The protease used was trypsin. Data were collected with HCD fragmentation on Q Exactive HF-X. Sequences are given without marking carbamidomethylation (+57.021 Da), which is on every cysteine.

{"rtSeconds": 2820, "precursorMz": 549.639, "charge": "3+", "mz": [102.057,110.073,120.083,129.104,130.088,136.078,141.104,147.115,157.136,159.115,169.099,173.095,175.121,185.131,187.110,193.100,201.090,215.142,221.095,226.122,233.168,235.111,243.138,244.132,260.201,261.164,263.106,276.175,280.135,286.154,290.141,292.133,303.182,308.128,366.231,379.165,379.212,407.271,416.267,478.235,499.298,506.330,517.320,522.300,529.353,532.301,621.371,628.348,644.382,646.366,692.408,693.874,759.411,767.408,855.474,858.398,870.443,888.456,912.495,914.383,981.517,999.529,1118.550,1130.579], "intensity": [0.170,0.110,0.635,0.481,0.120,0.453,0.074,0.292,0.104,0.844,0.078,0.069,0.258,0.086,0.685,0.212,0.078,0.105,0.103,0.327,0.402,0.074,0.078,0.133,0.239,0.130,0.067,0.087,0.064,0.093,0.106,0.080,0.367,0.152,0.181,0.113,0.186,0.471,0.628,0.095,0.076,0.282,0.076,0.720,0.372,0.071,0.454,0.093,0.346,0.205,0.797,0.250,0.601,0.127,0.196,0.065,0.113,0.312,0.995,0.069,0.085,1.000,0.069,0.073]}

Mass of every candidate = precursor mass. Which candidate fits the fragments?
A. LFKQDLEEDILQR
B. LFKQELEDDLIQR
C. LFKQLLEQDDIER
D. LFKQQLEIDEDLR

Candidate B. The b and y ion matches total 11 for A, 14 for B, 6 for C and 6 for D.

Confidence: 99%
Assignments: {"immonium F": 120.08, "y3": 416.27, "y6": 759.41, "a2": 233.17, "y4": 529.35, "y2": 303.18, "y5": 644.38, "y7": 888.46, "y1": 175.12, "y11²⁺": 693.87, "b5": 646.37, "immonium E": 102.06, "b2": 261.16, "y12²⁺": 767.41, "y7-H2O": 870.44, "b5-H2O": 628.35, "y2-NH3": 286.15, "int. KQEL": 499.30, "b4": 517.32, "y9": 1130.58, "b9": 1118.55}